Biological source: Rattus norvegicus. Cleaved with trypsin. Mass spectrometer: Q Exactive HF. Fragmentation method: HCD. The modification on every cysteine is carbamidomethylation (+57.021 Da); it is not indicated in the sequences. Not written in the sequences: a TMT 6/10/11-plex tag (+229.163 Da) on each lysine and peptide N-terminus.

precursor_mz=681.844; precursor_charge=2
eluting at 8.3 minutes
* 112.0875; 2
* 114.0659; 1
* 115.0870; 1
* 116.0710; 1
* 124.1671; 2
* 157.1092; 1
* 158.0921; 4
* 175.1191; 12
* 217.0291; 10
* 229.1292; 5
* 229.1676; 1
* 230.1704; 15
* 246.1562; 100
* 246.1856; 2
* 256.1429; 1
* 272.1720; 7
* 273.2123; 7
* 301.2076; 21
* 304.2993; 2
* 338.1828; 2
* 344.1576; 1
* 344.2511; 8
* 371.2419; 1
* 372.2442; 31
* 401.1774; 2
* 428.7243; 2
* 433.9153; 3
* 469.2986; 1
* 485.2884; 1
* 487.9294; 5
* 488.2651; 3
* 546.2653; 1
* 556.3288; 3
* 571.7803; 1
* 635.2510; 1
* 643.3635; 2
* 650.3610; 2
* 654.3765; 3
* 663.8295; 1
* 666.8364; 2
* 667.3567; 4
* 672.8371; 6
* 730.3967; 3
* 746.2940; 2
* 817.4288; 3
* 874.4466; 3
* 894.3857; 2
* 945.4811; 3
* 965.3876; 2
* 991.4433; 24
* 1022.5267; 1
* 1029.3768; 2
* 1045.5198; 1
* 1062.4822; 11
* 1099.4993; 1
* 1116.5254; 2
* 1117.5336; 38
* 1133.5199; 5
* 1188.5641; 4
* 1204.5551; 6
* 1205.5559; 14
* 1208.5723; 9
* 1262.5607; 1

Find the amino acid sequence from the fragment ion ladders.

From precursor m/z 681.844 and charge 2+, the neutral mass comes to 1361.673 Da.

y ions: C-terminus first, starting mass water plus a proton (19.018):
y1 175.1191: +156.1013 = R
y2 246.1562: +71.0371 = A
y? 546.2653: +300.1091 = a gap (could be H + Y, or N + W, in either order)
y? 894.3857: +348.1204 = a gap, left open
y? 991.4433: +97.0576 = P
y? 1062.4822: +71.0389 = A
Gap from the last y ion to MH+: 300.20 = A with the terminal +229.16

b ladder, read from the N-terminal end, beginning with a proton (1.007):
b1 301.2076: +300.2003 = A with the terminal +229.16
b2 372.2442: +71.0366 = A
b3 469.2986: +97.0544 = P
b4 556.3288: +87.0302 = S
b5 643.3635: +87.0347 = S
b6 730.3967: +87.0332 = S
b7 817.4288: +87.0321 = S
b8 874.4466: +57.0178 = G
b9 945.4811: +71.0345 = A
b11 1117.5336: +172.0525 = a gap (could be D + G, in either order)
b12 1188.5641: +71.0305 = A
Subtract the last b ion from the whole peptide (MH+, less water): 156.11 = R

Together the steps give AAPSSSSGA<172.0525>AR, with each open stretch written as its mass.

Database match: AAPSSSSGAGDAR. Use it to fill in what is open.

Gap 172.0525 -> GD (172.048)
Its calculated mass is 1361.674 Da, and the precursor gives 1361.673.

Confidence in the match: confident
Labelled peaks: imm R-NH3 = 112.0875, y1-H2O = 157.1092, y1-NH3 = 158.0921, y1 = 175.1191, y2-NH3 = 229.1292, tag ion = 230.1704, y2 = 246.1562, a1 = 273.2123, b1 = 301.2076, y3-NH3 = 344.1576, a2 = 344.2511, b2 = 372.2442, y4-NH3 = 401.1774, b3 = 469.2986, y6 = 546.2653, b4 = 556.3288, b5 = 643.3635, prec-H2O^2 = 672.8371, b6 = 730.3967, b7 = 817.4288, b8 = 874.4466, y10 = 894.3857, b9 = 945.4811, y11 = 991.4433, y12 = 1062.4822, b11 = 1117.5336, b12 = 1188.5641